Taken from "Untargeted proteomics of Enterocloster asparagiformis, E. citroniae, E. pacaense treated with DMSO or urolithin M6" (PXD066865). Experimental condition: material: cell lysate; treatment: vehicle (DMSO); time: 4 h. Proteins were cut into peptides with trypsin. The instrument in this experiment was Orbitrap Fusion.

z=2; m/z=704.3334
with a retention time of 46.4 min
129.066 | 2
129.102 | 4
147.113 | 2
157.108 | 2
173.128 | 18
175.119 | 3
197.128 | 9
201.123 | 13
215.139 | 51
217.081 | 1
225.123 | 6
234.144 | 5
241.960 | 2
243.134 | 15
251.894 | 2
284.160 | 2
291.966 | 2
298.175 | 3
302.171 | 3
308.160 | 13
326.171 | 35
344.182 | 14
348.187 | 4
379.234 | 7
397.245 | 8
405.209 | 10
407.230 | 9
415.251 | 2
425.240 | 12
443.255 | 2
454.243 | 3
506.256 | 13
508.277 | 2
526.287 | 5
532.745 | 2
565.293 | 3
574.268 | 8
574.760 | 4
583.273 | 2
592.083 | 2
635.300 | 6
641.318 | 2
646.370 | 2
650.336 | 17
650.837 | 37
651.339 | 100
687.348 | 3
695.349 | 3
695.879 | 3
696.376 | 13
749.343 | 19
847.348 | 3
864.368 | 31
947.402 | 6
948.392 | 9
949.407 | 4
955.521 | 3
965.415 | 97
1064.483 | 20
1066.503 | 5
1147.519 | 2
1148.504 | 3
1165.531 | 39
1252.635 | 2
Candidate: EITVTDNETGNSK (high)
Modifications: none
Molecular formula: C56H94N16O26
Calculated monoisotopic mass: 1406.6525 Da
Matched intensity: 63%
Bond coverage: 11 of 12
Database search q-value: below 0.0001
Neutral mass: 1406.652 Da
Order taken from the database: E1-I2
Ions assigned: y1 147.113 | y2 234.144 | y3 348.187 | y4 405.209 | y5 506.256 | y6 635.300 | y7 749.343 | y8 864.368 | y9 965.415 | y10 1064.483 | y10++ 532.745 | y11 1165.531 | y11++ 583.273 | b2 243.134 | b3 344.182 | y1-H2O 129.102 | y8-NH3 847.348 | y9-H2O 947.402 | y9-NH3 948.392 | y11-H2O 1147.519 | y11-NH3 1148.504 | y11-H2O++ 574.268 | y11-NH3++ 574.760 | b2-H2O 225.123 | b3-H2O 326.171 | b4-H2O 425.240 | b5-H2O 526.287 | b6-H2O 641.318 | a2 215.139 | TV-CO internal 173.128 | TV internal 201.123 | TD internal 217.081 | TVT-H2O internal 284.160 | TVT internal 302.171